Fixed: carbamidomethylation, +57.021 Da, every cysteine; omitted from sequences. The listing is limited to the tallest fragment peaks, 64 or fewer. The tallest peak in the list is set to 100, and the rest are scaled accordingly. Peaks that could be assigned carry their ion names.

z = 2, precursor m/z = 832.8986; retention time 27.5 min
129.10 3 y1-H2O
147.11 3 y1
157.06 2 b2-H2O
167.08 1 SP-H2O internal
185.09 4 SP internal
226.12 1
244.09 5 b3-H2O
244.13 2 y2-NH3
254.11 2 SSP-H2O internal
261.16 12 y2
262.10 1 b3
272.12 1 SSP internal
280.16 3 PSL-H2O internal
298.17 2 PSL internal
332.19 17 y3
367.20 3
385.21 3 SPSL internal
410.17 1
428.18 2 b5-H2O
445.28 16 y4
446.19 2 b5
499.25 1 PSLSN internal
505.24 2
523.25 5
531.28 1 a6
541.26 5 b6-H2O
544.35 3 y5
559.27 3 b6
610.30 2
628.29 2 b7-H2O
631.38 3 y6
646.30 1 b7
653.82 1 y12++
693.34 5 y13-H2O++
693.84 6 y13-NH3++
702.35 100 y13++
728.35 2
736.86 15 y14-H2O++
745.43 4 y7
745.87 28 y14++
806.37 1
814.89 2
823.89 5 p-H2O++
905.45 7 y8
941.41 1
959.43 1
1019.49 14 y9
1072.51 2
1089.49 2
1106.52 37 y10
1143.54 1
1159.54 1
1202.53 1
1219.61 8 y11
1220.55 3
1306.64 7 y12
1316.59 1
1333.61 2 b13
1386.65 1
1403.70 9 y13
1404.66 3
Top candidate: SSSPSLSNCNSVLANK
Confidence: 99%
Could also be: none
Mods: only the fixed ones; Chemical formula: C66H113N21O27S; Precursor error: -0.5 ppm; Matched intensity: 90%; Bond coverage: 14 of 15; Observed mass: 1663.783 Da

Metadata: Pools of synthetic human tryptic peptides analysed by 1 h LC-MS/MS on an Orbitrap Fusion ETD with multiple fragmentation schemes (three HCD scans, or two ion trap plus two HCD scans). The sample: run type: standard. Frag. method: HCD. No biological sample was used; the peptides were synthesised.